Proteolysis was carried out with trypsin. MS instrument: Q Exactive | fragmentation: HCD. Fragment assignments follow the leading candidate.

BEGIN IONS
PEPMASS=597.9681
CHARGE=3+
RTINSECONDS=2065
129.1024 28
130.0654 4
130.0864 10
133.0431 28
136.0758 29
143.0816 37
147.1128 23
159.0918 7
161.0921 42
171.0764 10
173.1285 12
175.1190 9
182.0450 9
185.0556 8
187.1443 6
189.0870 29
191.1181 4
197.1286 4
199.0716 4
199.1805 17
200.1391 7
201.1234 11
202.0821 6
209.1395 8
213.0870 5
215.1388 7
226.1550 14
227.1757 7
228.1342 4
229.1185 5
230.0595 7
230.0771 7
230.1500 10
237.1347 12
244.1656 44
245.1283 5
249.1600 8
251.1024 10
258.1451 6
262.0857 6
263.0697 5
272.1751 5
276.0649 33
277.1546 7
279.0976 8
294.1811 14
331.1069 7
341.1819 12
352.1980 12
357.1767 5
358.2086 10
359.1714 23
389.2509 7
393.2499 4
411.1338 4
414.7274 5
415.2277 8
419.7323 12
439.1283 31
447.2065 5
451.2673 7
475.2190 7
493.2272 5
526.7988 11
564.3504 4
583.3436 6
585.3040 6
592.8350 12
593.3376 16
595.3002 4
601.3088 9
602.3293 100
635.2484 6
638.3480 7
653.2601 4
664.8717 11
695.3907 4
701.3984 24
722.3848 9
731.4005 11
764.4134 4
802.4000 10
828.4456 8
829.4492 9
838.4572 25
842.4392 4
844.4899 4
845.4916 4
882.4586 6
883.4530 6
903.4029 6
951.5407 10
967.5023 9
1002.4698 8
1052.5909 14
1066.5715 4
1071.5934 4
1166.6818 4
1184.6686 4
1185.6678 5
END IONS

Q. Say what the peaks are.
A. {"602.3293": "y5", "244.1656": "y2", "161.0921": "a2", "439.1283": "internal C(+57.02)DY", "136.0758": "Imm-Y", "189.0870": "b2", "129.1024": "y1-H2O", "133.0431": "Imm-C(cam)", "838.4572": "y7", "701.3984": "y6", "147.1128": "y1", "359.1714": "internal PFN", "226.1550": "y2-H2O", "1052.5909": "y9", "341.1819": "y3-NH3", "419.7323": "y7^2+", "352.1980": "internal TIH", "526.7988": "y9^2+", "664.8717": "y11^2+", "171.0764": "b2-H2O", "358.2086": "y3", "802.4000": "y13^2+", "130.0864": "y1-NH3", "951.5407": "y8", "722.3848": "y12^2+", "451.2673": "internal TIHV", "331.1069": "b3-H2O", "583.3436": "y10^2+", "585.3040": "y5-NH3", "493.2272": "internal DYIT"}

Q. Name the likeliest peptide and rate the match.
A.
1) STC(+57.02)DYITIHVPFNPK (fairly confident)

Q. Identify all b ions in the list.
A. b2.

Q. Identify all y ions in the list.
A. y1, y2, y3, y5, y6, y7, y8, y9, y10, y11, y12 and y13.